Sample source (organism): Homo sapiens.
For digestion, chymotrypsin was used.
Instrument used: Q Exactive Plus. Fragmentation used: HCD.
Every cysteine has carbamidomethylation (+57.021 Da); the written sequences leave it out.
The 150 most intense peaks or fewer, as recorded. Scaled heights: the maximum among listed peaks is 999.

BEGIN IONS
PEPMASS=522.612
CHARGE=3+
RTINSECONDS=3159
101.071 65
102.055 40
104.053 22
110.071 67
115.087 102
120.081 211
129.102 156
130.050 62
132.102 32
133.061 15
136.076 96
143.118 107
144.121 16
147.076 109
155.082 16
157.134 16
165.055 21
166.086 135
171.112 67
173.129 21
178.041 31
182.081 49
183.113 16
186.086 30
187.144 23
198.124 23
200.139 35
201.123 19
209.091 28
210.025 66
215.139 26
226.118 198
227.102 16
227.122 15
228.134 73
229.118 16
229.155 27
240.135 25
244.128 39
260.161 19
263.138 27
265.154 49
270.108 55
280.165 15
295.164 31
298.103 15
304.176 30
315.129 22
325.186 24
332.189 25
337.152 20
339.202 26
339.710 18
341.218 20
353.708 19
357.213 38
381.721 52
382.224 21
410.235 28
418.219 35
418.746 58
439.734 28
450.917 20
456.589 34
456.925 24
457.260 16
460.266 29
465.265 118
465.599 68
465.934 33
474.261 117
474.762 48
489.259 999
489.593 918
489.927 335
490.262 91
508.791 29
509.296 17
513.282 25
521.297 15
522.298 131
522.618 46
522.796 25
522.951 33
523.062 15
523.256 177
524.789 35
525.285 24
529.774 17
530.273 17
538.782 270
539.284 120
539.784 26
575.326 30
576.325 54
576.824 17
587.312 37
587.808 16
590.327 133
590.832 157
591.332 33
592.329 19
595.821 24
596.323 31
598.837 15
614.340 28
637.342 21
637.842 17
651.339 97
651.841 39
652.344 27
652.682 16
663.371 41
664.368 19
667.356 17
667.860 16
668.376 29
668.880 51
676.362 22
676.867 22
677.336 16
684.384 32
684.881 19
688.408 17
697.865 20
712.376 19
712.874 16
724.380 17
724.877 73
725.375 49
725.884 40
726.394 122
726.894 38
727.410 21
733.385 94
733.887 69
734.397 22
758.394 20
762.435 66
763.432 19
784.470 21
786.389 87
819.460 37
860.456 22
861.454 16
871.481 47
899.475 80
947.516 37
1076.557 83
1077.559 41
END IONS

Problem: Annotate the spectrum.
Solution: 166.086 (y1 +F); 265.154 (y2 +V); 663.371 (b6); 332.189 (b6^2); 762.435 (b7 +V); 381.721 (b7^2); 819.460 (b8 +G); 410.235 (b8^2); 947.516 (b9 +Q); 474.261 (b9^2); 1076.557 (b10 +E); 538.782 (b10^2); 587.312 (b11^2 +P); 651.339 (b12^2 +Q); 529.774 (b10-H2O^2); 228.134 (int. AVG); 315.129 (int. GQE); 325.186 (int. PQV); 341.218 (int. VAAV); 101.071 (imm(Q)); 102.055 (imm(E)); 110.071 (imm(H)); 120.081 (imm(F)); 382.224 (b7^2 iso1); 474.762 (b9^2 iso1); 530.273 (b10-H2O^2 iso1); 539.284 (b10^2 iso1); 539.784 (b10^2 iso2); 651.841 (b12^2 iso1); 652.344 (b12^2 iso2); 763.432 (b7 iso1); 1077.559 (b10 iso1)

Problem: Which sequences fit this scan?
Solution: HRQVAAVGQEPQVF, probability 99%

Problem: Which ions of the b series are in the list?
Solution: b6, b7, b8, b9, b10, b11 and b12.

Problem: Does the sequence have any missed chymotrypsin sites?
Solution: Missed cleavages: none.